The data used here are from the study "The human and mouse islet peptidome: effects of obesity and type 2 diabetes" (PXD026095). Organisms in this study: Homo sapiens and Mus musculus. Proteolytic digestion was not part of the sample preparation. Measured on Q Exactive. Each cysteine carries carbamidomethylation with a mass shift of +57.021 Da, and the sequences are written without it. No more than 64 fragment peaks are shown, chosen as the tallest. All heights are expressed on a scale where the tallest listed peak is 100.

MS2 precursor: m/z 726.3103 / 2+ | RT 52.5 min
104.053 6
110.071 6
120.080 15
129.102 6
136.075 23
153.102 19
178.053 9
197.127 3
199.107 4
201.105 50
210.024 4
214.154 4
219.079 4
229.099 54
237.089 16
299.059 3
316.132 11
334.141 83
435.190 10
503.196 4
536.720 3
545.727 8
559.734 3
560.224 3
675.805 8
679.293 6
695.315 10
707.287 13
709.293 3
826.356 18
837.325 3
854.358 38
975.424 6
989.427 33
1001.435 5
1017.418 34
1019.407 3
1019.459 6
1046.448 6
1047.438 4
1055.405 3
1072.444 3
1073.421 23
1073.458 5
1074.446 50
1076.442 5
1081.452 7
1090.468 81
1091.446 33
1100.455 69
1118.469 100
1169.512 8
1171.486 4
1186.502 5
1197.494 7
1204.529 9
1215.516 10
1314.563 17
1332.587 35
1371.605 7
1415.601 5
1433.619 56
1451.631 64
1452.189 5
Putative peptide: CGERGFFYTPMS, 99%
Modifications: only the fixed ones
Molecular formula: C64H90N16O19S2
Calculated monoisotopic mass: 1450.6010 Da
Precursor error: +3.5 ppm
Explained intensity: 49%
Cleavages seen: 7 of 11
Protein: Insulin-2 (Ins2, P01326)
Position in protein: 43-54
Fragment ions:
237.089	y2
334.141	y3
435.190	y4
503.196	b4
560.224	b5
707.287	b6
854.358	b7
1017.418	b8
1118.469	b9
559.734	b9^2
1215.516	b10
219.079	y2-18
316.132	y3-18
837.325	b7-17
1100.455	b9-18
1197.494	b10-18
679.293	a6
989.427	a8
1090.468	a9
104.053	Imm-M
120.080	Imm-F
136.075	Imm-Y